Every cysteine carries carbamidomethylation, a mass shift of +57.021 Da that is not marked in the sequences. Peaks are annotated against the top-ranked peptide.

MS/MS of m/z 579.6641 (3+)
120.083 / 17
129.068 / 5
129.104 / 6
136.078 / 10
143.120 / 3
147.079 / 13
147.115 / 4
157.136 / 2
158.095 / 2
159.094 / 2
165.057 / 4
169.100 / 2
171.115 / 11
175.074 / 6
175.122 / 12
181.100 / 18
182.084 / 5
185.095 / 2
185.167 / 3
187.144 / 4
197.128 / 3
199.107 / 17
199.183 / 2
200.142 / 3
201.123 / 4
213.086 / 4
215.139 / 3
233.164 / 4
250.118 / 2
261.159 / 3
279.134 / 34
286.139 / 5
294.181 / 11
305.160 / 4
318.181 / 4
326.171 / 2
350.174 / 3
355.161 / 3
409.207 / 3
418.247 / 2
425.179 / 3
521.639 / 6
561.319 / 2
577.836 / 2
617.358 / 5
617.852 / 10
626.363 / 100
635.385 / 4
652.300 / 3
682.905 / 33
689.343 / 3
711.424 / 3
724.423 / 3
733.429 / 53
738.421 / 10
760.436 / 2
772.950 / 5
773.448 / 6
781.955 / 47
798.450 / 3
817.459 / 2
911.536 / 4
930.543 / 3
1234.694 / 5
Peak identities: [(175.122, "y1 +R"), (635.385, "y5"), (798.450, "y6 +Y"), (911.536, "y7 +L"), (577.836, "y9++ +SR"), (626.363, "y10++ +P"), (682.905, "y11++ +I"), (733.429, "y12++ +T"), (781.955, "y13++ +P"), (521.639, "y13+++"), (175.074, "b2 +SS"), (158.095, "y1-NH3"), (305.160, "y2-NH3"), (418.247, "y3-NH3"), (1234.694, "y10-NH3"), (617.358, "y10-H2O++"), (617.852, "y10-NH3++"), (724.423, "y12-H2O++"), (772.950, "y13-H2O++"), (773.448, "y13-NH3++"), (355.161, "b4-H2O"), (147.079, "a2"), (187.144, "TI-CO internal"), (197.128, "TI-H2O internal"), (199.107, "PT internal"), (201.123, "SL internal"), (215.139, "TI internal"), (233.164, "LF-CO internal"), (261.159, "LF internal"), (286.139, "SPT internal"), (120.083, "Imm-F"), (136.078, "Imm-Y")]
Rank 1: SSPTIPSRLYSLLFR
Assignment confidence: 99%
Modified residues: none
Error: +4.8 ppm
Matched intensity: 71%
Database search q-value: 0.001
Protein match: Cytochrome b-c1 complex subunit 9 (Uqcr10, Q8R1I1)
Position in protein: 2-16
Species: Mus musculus
Neutral mass: 1735.970 Da
Order not shown by the fragments: S7-R8, S11-F14

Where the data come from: organism=Mus musculus. Digestion enzyme: trypsin. How were the spectra acquired? On Q Exactive Plus, using HCD.